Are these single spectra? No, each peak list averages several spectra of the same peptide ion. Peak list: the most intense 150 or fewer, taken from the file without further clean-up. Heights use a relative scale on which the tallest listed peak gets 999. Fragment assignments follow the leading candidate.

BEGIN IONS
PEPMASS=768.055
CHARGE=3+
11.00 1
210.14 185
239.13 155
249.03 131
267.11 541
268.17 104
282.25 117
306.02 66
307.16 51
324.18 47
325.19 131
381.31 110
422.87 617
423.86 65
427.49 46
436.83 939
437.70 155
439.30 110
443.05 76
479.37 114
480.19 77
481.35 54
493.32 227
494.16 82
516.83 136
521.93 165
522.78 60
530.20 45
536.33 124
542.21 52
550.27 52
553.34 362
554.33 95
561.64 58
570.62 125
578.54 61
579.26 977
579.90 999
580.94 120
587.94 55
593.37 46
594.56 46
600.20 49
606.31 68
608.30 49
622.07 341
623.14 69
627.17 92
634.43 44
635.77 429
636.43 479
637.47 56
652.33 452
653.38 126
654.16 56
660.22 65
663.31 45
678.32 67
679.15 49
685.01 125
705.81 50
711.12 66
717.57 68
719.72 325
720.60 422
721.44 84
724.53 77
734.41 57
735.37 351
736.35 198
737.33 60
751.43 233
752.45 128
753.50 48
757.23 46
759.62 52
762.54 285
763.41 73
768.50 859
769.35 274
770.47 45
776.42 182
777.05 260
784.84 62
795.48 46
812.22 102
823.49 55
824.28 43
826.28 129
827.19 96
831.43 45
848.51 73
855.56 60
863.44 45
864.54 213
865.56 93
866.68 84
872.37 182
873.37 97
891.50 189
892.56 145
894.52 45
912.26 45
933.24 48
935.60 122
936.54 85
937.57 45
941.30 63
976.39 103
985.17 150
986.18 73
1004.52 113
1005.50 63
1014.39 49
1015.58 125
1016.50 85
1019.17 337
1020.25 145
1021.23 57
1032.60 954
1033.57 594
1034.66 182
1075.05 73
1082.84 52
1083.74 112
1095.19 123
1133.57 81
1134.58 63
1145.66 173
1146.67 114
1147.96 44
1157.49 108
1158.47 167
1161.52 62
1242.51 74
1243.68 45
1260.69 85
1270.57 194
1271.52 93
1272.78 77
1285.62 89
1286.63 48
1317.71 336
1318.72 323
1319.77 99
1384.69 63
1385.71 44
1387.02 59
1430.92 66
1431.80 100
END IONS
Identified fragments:
m/z 579.26: b12²⁺
m/z 1032.60: y10
m/z 436.83: b9²⁺
m/z 1033.57: y10+i
m/z 267.11: b2
m/z 635.77: b13²⁺
m/z 553.34: b17³⁺
m/z 735.37: b8
m/z 1317.71: y13
m/z 719.72: b15²⁺ or b22³⁺
m/z 1318.72: y13+i
m/z 493.32: b10²⁺
m/z 864.54: y8
m/z 736.35: b8+i
m/z 1270.57: b13
m/z 872.37: b9
m/z 1145.66: y11
m/z 521.93: b11²⁺
m/z 239.13: a2
m/z 516.83: y10²⁺
m/z 249.03: b2-H2O
m/z 1015.58: y10-NH3
m/z 935.60: y9 or b19²⁺
m/z 1146.67: y11+i
m/z 1157.49: b12
m/z 873.37: b9+i
m/z 865.56: y8+i
m/z 1271.52: b13+i
m/z 1260.69: y12
m/z 1016.50: y10-NH3+i
m/z 848.51: y17²⁺
m/z 678.32: b7
m/z 1430.92: y14
m/z 550.27: b5
m/z 324.18: b3
m/z 530.20: y5-NH3
Likeliest peptide: HEGPEGAGHLGDLPAL(+6.02)VVNNDGK
Certainty: 99%
Also possible: none in contention
Share of listed intensity explained: 40%; Protein match: Superoxide dismutase [Cu-Zn] (sodC, P0AGD1); Protein positions: 101-123; Order taken from the database: H1-E2, P4-E5, P14-A15, L16-V17, V18-K23

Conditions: Derived from Escherichia coli. Fragmentation was done with HCD. The fragment scans are low resolution (about ±0.5 m/z).